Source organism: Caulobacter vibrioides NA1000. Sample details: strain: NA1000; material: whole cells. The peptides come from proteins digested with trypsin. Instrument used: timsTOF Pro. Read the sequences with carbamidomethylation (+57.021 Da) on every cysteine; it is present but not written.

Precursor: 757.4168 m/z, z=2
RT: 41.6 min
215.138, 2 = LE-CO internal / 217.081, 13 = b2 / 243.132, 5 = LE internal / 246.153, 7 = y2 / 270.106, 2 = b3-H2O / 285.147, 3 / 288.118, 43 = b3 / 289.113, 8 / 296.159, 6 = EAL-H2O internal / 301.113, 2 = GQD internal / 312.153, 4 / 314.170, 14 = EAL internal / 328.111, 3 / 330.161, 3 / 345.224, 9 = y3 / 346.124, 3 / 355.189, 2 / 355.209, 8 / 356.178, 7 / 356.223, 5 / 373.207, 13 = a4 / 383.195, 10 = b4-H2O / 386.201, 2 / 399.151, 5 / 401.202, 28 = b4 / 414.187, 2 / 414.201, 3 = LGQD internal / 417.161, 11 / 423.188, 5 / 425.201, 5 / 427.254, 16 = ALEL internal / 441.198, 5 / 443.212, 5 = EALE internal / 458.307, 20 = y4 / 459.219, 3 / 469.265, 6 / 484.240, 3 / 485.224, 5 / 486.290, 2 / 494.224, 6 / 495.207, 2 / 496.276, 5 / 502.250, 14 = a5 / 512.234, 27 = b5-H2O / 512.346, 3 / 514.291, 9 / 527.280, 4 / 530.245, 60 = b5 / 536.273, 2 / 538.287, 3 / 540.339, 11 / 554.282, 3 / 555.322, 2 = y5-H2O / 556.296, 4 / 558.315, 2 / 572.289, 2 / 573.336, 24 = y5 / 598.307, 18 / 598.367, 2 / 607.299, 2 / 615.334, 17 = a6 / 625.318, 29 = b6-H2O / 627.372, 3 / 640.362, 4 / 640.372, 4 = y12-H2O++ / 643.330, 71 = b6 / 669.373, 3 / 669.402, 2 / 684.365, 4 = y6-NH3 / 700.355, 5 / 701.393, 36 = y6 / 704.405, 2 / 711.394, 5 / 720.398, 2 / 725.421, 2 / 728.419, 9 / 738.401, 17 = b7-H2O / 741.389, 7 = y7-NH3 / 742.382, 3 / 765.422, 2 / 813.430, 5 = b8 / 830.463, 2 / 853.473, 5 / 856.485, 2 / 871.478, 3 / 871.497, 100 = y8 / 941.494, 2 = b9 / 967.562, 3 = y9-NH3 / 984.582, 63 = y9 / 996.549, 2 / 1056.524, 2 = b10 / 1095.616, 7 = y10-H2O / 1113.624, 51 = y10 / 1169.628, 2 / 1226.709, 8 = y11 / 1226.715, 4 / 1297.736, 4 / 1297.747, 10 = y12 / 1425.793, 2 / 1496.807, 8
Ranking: {"SEALELLGQDIVAR": 0.99}
Molecular formula: C65H112N18O23; Calculated monoisotopic mass: 1512.8148 Da; Precursor error: +2.8 ppm; Share of listed intensity explained: 75%; Organism: Caulobacter vibrioides; Order not fixed by the main ion series: S1-E2, L7-G8, A13-R14